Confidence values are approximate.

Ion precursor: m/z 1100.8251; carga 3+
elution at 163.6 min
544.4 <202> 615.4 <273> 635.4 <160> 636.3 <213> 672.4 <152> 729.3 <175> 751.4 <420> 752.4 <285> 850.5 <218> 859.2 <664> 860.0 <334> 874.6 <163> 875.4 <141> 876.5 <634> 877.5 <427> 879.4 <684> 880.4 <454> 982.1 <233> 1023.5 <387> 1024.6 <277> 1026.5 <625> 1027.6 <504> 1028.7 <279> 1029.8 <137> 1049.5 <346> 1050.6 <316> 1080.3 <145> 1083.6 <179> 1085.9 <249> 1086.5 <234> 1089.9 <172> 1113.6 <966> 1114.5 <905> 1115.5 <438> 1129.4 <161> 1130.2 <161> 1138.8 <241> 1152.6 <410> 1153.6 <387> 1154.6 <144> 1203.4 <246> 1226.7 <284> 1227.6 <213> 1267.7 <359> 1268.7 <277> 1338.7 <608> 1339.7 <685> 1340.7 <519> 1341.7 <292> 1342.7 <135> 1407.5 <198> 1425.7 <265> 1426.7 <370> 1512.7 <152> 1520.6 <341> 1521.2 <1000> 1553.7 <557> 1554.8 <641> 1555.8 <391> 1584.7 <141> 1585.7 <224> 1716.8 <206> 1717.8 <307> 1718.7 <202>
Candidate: [+229.1629]-GQEAGGFFEDASQYDENLSFQDM[+15.9949]NLSR
Estimated probability: 99%
PTMs: a TMT 6/10/11-plex tag on the N-terminus and oxidation on M23 | Formula: C138[13C]4H207N36[15N]O52S | Calculated mass: 3299.4516 Da | Mass error: +0.6 ppm | Protein's organism: Homo sapiens | Neutral mass: 3299.453 Da | Residues whose order the peaks leave open: G1-E3, D15-E16, M23-L25, S26-R27
Annotation: 544.4 b3 | 615.4 b4 | 636.3 y5 | 672.4 b5 | 729.3 b6 | 751.4 y6 | 859.2 b14²⁺ | 874.6 y14²⁺ | 876.5 b7 | 877.5 b7 isotope | 879.4 y7 | 880.4 y7 isotope | 982.1 y16²⁺ | 1023.5 b8 | 1024.6 b8 isotope | 1026.5 y8 | 1027.6 y8 isotope | 1113.6 y9 | 1152.6 b9 | 1226.7 y10 | 1227.6 y10 isotope | 1267.7 b10 | 1268.7 b10 isotope | 1338.7 b11 | 1340.7 y11 | 1341.7 y11 isotope | 1425.7 b12 | 1520.6 b25²⁺ | 1553.7 b13 | 1554.8 b26-H2O²⁺ | 1584.7 y13 | 1716.8 b14

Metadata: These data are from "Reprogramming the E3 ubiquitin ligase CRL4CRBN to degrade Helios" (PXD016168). Origin (species): Homo sapiens. The digesting enzyme was trypsin. Peptides were fragmented with CID and the spectra were recorded on Orbitrap Fusion Lumos. Fragment tolerance: 0.5 m/z.